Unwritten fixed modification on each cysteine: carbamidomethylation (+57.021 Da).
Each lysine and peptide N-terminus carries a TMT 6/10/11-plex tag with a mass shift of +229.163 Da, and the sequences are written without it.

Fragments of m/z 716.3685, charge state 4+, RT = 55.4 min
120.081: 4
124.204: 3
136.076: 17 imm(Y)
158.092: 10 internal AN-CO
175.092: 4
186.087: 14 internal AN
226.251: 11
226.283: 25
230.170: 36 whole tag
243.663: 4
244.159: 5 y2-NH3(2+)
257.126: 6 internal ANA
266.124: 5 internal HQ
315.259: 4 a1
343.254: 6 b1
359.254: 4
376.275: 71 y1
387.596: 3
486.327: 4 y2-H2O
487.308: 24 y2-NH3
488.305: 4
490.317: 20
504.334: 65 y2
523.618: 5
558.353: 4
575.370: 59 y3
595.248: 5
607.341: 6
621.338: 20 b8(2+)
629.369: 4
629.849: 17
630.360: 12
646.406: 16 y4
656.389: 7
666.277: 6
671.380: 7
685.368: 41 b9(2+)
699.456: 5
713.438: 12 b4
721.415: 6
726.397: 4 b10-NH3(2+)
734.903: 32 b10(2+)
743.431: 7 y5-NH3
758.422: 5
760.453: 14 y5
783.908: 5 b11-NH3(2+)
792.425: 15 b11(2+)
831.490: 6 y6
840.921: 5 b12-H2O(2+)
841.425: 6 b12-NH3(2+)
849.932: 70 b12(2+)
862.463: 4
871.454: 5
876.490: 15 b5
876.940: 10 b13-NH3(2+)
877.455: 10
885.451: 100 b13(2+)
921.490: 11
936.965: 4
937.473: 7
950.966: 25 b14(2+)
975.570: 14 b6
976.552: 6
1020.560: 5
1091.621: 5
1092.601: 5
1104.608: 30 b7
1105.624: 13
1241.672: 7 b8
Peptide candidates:
1. ILQEYVEHQVDDAMMANAAQK (prob. 99%)
Modified residues: only the fixed ones; Calculated monoisotopic mass: 2861.4457 Da; Intensity explained: 76%; Cleavages seen: 18 of 20; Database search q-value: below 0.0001; Protein: Asparagine synthetase [glutamine-hydrolyzing] (ASNS, P08243); Observed mass: 2861.445 Da

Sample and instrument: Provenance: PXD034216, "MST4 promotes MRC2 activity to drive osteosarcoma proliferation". Source organism: Homo sapiens. The sample: strain: SaOS-2; material: osteosarcoma cells; tmt mix: MST4 overexpression and empty vector control, three replicates each. Protease: trypsin. Mass spectrometer Orbitrap Fusion, fragmentation HCD.